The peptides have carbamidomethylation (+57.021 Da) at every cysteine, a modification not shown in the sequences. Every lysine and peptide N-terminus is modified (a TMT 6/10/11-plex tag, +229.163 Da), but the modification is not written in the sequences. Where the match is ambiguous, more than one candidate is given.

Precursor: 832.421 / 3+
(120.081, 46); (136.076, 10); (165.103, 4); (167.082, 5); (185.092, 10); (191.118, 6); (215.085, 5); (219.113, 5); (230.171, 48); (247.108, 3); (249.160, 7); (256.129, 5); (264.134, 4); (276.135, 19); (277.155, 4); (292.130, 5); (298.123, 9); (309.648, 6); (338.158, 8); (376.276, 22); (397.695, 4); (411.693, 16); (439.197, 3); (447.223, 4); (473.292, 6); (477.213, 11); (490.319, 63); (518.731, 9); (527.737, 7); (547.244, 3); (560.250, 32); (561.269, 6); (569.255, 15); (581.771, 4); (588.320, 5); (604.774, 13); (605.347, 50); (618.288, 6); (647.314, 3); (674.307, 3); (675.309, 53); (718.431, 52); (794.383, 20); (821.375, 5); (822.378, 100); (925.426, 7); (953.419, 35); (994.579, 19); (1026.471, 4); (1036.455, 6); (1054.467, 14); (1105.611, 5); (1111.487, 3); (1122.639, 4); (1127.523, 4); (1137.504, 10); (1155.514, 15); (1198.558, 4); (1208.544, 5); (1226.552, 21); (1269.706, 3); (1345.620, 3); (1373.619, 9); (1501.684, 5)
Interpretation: GCNGGFMTTAFQYIIDNK [almost certain, 99%]
Mods: only the fixed ones | Chemical formula: C105[13C]8H173N25[15N]2O32S2 | Matched intensity: 80% | Bonds covered: 15 of 17 | Protein match: Cathepsin S (CTSS, P25774) | Residues: 179-196 | Protein's organism: Homo sapiens
Labelled peaks:
m/z 376.276: y1
m/z 490.319: y2
m/z 605.347: y3
m/z 718.431: y4
m/z 994.579: y6
m/z 1122.639: y7
m/z 1269.706: y8
m/z 447.223: b2
m/z 561.269: b3
m/z 618.288: b4
m/z 675.309: b5
m/z 822.378: b6
m/z 953.419: b7
m/z 1054.467: b8
m/z 1155.514: b9
m/z 1226.552: b10
m/z 1373.619: b11
m/z 1501.684: b12
m/z 473.292: y2-NH3
m/z 588.320: y3-NH3
m/z 1105.611: y7-NH3
m/z 1036.455: b8-H2O
m/z 1137.504: b9-H2O
m/z 1208.544: b10-H2O
m/z 647.314: a5
m/z 794.383: a6
m/z 925.426: a7
m/z 1026.471: a8
m/z 1127.523: a9
m/z 1198.558: a10
m/z 1345.620: a11
m/z 191.118: int. AF-CO
m/z 219.113: int. AF
m/z 249.160: int. YI-CO
m/z 264.134: int. QY-CO
m/z 276.135: int. FQ
m/z 277.155: int. YI
m/z 292.130: int. QY
m/z 439.197: int. FQY
m/z 120.081: imm(F)
m/z 136.076: imm(Y)
m/z 230.171: cleaved tag

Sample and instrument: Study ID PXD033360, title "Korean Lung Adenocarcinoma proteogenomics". Taxon: Homo sapiens. Sample conditions: material: lung tissue; clinical group: never-smoker lung adenocarcinoma without EGFR or ALK alteration; extract: tryptic peptides, high-pH reversed-phase fraction, global proteome; fraction: 18. The digest was prepared with trypsin. Run on Q Exactive, fragmented with HCD.